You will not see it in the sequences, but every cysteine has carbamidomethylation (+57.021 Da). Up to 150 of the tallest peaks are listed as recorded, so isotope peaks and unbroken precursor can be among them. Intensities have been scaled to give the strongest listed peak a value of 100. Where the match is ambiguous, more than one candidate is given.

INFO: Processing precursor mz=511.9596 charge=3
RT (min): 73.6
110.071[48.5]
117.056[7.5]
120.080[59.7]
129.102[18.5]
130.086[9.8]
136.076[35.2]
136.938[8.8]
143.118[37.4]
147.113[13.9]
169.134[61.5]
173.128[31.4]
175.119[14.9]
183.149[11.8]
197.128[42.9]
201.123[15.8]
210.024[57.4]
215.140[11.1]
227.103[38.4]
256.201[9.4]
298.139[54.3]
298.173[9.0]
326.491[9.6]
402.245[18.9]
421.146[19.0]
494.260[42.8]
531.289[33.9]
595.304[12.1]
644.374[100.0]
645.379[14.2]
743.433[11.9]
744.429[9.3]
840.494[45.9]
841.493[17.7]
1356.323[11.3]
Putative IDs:
  LSPEAPVPVLEVQR (0.99)
Modified residues: none
Molecular formula: C69H116N18O21
Theoretical neutral mass: 1532.8562 Da
Intensity explained: 45%
Bonds covered: 9 of 13
Protein's organism: Helicobacter pylori
Measured neutral mass: 1532.857 Da
Identified fragments: 644.374 (y5) | 298.139 (int PEA) | 840.494 (y7) | 494.260 (int PEAPV) | 531.289 (y4) | 173.128 (a2) | 402.245 (y3) | 841.493 (y7 isotope) | 201.123 (b2) | 175.119 (y1) | 645.379 (y5 isotope) | 595.304 (b6) | 743.433 (y6) | 298.173 (b3)

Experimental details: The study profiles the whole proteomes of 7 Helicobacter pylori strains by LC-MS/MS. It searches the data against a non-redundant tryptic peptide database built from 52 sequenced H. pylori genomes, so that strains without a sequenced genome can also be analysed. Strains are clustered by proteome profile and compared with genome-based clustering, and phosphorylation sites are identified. The sample: organism: Helicobacter pylori. Protein cleavage by trypsin.